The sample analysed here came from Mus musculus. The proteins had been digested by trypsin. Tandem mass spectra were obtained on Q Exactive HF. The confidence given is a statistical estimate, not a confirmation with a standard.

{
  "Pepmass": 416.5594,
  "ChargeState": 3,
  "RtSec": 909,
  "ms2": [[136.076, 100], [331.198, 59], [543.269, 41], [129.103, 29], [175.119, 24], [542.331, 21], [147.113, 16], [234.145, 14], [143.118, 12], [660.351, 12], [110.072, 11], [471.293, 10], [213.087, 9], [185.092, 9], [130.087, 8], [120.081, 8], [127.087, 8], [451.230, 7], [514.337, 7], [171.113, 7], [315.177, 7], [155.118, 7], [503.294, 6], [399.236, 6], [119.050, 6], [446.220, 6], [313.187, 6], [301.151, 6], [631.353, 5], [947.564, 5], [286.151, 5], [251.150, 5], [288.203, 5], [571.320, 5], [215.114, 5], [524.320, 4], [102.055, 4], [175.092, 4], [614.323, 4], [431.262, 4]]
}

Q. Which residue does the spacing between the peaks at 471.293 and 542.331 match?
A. Delta = 71.038; match: alanine (A) (residue mass 71.037).

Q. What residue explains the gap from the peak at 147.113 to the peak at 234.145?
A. Measured gap 87.032 versus residue mass 87.032: a match to serine (S).

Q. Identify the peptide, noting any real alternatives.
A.
  KLASAAYPDPSK	0.99

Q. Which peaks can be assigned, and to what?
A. 147.113 = y1, 234.145 = y2, 331.198 = y3, 446.220 = y4, 471.293 = b5, 542.331 = b6, 129.103 = y1-H2O, 130.087 = y1-NH3, 313.187 = y3-H2O, 524.320 = b6-H2O, 514.337 = a6, 185.092 = internal PS, 213.087 = internal PD, 301.151 = internal ASAA, 136.076 = immonium Y